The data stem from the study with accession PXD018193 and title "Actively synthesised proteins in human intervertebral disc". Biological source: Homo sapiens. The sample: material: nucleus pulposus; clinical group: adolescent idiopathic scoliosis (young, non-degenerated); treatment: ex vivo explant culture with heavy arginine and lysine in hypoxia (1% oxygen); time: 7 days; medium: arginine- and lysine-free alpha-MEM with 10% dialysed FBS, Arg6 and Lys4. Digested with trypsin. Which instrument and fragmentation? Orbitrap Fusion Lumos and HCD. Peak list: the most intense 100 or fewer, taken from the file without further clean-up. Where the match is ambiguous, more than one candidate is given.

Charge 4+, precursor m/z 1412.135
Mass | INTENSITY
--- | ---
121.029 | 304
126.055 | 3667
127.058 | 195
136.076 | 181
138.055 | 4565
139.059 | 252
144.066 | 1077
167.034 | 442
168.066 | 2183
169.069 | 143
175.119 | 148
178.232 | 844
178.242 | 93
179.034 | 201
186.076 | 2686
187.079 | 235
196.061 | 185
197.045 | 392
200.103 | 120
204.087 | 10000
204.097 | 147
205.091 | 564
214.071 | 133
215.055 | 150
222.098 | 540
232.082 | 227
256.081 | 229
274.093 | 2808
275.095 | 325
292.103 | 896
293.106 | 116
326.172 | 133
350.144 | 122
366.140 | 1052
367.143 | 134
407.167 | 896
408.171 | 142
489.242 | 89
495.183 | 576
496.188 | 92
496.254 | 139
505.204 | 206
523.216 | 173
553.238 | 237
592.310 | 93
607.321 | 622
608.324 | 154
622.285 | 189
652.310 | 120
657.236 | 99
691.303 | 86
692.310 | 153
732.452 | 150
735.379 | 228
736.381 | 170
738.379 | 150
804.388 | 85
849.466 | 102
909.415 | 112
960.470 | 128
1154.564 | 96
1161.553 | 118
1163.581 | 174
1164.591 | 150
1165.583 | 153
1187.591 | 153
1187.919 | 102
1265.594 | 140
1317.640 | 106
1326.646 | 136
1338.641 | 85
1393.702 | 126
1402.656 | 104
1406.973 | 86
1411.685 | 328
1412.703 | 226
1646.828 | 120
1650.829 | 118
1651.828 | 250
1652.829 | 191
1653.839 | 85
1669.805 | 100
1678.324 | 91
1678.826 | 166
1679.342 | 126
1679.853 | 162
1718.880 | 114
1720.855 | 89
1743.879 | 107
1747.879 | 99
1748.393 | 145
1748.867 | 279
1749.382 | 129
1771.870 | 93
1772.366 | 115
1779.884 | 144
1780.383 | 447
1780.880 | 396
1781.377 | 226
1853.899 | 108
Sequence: unidentified